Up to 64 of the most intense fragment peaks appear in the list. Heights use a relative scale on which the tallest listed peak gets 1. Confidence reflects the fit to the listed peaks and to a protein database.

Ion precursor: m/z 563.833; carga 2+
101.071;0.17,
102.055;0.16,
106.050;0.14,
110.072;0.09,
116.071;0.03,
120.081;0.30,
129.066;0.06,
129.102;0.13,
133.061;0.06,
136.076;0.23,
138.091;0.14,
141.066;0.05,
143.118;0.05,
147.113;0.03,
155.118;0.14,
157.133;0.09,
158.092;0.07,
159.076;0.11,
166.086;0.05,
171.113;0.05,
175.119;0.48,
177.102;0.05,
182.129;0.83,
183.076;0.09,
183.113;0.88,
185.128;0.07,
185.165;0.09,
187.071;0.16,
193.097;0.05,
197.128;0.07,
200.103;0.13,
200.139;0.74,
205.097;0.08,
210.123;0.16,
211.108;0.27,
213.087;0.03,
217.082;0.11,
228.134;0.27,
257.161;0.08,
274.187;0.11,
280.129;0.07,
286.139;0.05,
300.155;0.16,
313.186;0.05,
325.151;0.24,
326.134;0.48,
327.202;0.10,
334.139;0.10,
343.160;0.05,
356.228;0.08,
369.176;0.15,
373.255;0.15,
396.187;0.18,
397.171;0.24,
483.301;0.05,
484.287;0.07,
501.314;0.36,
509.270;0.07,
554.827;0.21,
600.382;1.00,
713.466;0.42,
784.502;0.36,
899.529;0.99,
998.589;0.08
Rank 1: QVDAIVQVVR [99%]
PTMs: none
Molecular formula: C49H87N15O15
Calculated monoisotopic mass: 1125.6506 Da
Bond coverage: 9 of 9
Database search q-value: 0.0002
Source protein: Ribosome-binding ATPase YchF (ychF, Q31QT3)
Location: 96-105
Species: Synechococcus elongatus
Residues whose order the peaks leave open: none
What each peak is: [(175.12, "y(1)"), (274.19, "y(2)"), (373.26, "y(3)"), (501.31, "y(4)"), (600.38, "y(5)"), (713.47, "y(6)"), (784.50, "y(7)"), (899.53, "y(8)"), (998.59, "y(9)"), (228.13, "b(2)"), (343.16, "b(3)"), (158.09, "y(1)-NH3"), (257.16, "y(2)-NH3"), (356.23, "y(3)-NH3"), (483.30, "y(4)-H2O"), (484.29, "y(4)-NH3"), (210.12, "b(2)-H2O"), (211.11, "b(2)-NH3"), (325.15, "b(3)-H2O"), (326.13, "b(3)-NH3"), (396.19, "b(4)-H2O"), (397.17, "b(4)-NH3"), (509.27, "b(5)-H2O"), (101.07, "a(1)"), (200.14, "a(2)"), (554.83, "parent-H2O++"), (157.13, "internal AI-CO"), (159.08, "internal DA-CO"), (185.13, "internal AI"), (187.07, "internal DA"), (286.14, "internal VDA"), (300.16, "internal DAI"), (327.20, "internal VQV")]

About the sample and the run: The sample was prepared from Synechococcus elongatus PCC 7942 = FACHB-805. The proteins were cleaved with trypsin. The instrument was Q Exactive.